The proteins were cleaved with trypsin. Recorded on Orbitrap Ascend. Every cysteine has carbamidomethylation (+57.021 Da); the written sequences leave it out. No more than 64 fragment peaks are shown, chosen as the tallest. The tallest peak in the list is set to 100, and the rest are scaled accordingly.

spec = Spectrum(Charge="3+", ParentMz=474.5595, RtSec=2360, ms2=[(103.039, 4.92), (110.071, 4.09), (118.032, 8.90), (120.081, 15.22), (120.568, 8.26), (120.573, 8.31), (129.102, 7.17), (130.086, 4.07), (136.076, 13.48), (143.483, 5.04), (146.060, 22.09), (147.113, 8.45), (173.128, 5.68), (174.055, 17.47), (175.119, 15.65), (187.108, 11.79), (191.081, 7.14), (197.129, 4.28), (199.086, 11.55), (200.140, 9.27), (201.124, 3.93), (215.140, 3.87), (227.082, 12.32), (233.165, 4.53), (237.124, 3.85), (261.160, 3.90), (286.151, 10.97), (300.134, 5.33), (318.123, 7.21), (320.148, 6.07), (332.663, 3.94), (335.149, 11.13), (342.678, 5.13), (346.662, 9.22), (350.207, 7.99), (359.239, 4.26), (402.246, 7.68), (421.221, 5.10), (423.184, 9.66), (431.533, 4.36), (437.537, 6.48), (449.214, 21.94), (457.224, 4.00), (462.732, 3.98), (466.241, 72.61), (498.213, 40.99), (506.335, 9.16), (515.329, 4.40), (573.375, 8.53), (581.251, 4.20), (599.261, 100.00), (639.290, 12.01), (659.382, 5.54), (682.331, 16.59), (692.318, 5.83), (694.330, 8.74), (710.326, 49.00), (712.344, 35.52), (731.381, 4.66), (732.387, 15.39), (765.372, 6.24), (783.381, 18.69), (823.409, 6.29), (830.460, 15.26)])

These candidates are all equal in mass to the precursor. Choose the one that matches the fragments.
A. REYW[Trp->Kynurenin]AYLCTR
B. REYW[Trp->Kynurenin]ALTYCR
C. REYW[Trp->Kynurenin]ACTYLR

Candidate B. The counts of b and y ions that match are 8 for A, 14 for B and 8 for C.

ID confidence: highly likely
Ions assigned: y1 (175.119) | y2 (335.149) | y3 (498.213) | y4 (599.261) | y4(2+) (300.134) | y5 (712.344) | y6 (783.381) | b2 (286.151) | b3 (449.214) | b4 (639.290) | b4(2+) (320.148) | b5 (710.326) | b6 (823.409) | b7(2+) (462.732) | y2-NH3 (318.123) | y4-H2O (581.251) | y5-H2O (694.330) | y6-H2O (765.372) | b5-H2O (692.318) | b5-H2O(2+) (346.662) | a3 (421.221) | a5 (682.331) | internal LT-H2O (197.129) | internal LT (215.140) | imm. Y (136.076)